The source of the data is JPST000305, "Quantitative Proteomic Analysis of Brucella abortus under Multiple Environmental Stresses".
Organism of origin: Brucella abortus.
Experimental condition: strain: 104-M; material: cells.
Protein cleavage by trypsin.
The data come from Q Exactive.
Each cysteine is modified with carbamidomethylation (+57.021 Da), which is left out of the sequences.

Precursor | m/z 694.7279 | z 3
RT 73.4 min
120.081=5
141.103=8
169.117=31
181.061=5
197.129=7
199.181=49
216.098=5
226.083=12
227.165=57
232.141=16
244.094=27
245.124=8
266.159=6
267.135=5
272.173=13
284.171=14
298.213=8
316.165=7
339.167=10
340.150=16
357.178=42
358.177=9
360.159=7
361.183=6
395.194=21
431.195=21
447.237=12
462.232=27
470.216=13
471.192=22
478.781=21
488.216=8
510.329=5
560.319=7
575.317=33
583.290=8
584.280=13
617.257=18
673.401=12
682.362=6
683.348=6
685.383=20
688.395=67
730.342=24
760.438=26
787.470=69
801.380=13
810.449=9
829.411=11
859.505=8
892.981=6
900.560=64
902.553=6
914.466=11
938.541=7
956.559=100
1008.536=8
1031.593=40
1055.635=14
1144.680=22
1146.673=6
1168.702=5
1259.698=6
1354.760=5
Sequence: ILAPAFDGELVPVSLLYHK
Confidence: 99%
Runners-up: none
Precursor mass error: +2.8 ppm; Precursor neutral mass: 2081.162 Da
Explained peaks:
ion	m/z
imm F	120.081
a2	199.181
y2-H2O	266.159
y2	284.171
b3	298.213
PAF internal	316.165
PAFD internal	431.195
y3	447.237
y8²⁺	478.781
PAFDG internal	488.216
PVSLL internal	510.329
y4	560.319
PAFDGE internal	617.257
y5	673.401
y6	760.438
y7	859.505
y16²⁺	892.981
b9	914.466
y8-H2O	938.541
y8	956.559
y9	1055.635
y10	1168.702
y12	1354.760